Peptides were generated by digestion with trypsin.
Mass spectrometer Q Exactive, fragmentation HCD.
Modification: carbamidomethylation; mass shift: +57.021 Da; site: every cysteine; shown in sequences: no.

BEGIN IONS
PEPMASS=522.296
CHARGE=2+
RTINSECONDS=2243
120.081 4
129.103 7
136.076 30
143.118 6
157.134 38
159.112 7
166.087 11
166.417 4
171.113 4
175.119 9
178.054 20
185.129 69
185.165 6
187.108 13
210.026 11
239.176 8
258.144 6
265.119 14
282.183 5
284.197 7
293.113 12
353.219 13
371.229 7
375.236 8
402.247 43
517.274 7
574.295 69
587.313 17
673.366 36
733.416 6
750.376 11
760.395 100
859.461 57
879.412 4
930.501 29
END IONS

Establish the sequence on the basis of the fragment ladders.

Precursor m/z 522.296, charge 2+, neutral mass 1042.577 Da.

y ladder, read from the C-terminal end, beginning with water plus a proton (19.018):
y1 175.119: +156.101 = R
y(n) 402.247: +227.128 = a mass that would fit A + R, or L/I + N, or Q + V
y(n) 517.274: +115.027 = D
y(n) 574.295: +57.021 = G
y(n) 673.366: +99.071 = V
y(n) 760.395: +87.029 = S
y(n) 859.461: +99.066 = V
y(n) 930.501: +71.040 = A
The last y ion falls 113.08 short of MH+, which corresponds to L/I

b ions in order from the N-terminus, measured from a proton (1.007):
b2 185.129: +184.122 = a mass that would fit A + L/I
b3 284.197: +99.068 = V
b4 371.229: +87.032 = S

That gives LAVSVGD{227.128}R; these steps do not settle the rest. Each L may be isoleucine.

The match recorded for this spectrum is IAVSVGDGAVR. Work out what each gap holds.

GAV accounts for the 227.128 gap (calc. 227.127).
Total: 1042.577 Da calculated, 1042.577 Da from the precursor.

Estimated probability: 99%
What each peak is: 143.118 [int. AV-CO] | 157.134 [a(2)] | 159.112 [int. VS-CO] | 171.113 [int. AV] | 175.119 [y(1)] | 185.129 [b(2)] | 187.108 [int. VS] | 258.144 [int. AVS] | 284.197 [b(3)] | 353.219 [b(4)-H2O] | 371.229 [b(4)] | 402.247 [y(4)] | 517.274 [y(5)] | 574.295 [y(6)] | 673.366 [y(7)] | 760.395 [y(8)] | 859.461 [y(9)] | 930.501 [y(10)]